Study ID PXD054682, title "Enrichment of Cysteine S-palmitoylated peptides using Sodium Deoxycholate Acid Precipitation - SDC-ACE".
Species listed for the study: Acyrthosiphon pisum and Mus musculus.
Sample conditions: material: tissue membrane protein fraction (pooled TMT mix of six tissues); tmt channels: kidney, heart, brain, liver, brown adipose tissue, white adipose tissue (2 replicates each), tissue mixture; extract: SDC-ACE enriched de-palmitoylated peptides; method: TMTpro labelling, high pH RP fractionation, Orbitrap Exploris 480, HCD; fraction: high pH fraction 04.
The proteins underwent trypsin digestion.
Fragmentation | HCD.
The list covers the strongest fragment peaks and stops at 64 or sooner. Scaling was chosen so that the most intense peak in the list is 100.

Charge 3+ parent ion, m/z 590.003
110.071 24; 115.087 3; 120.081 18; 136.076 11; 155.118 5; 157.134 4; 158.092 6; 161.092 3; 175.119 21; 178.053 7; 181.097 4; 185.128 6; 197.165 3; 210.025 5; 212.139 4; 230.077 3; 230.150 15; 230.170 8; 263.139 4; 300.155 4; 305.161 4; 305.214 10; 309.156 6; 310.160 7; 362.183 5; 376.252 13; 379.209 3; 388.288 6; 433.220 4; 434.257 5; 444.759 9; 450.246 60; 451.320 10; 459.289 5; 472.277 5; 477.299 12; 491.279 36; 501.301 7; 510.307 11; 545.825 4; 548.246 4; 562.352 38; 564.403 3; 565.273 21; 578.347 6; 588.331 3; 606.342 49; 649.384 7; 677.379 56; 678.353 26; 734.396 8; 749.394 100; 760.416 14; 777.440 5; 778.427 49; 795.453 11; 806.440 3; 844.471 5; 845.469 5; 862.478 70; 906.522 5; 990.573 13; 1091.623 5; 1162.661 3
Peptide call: ATEATK[TMTpro]IAIDAGFR
Estimated probability: 99%
Other candidates: n/a
Modifications: a TMTpro tag on K6
Formula: C72[13C]7H131N19[15N]2O24
Backbone bonds with an ion: 7 of 13
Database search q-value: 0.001
Matched peaks: [(749.394, "y7"), (862.478, "y8"), (450.246, "y4"), (678.353, "y6"), (565.273, "y5"), (175.119, "y1"), (120.081, "immonium F"), (510.307, "b7++"), (305.214, "tag ion"), (444.759, "b6-H2O++"), (501.301, "b7-H2O++"), (158.092, "y1-NH3"), (185.128, "int. IA"), (845.469, "y8-H2O iso1"), (906.522, "b6"), (844.471, "y8-H2O"), (362.183, "y3-NH3"), (545.825, "b8++"), (305.161, "y2-NH3"), (157.134, "int. IA-CO"), (300.155, "int. AID"), (548.246, "y5-NH3"), (433.220, "y4-NH3"), (379.209, "y3")]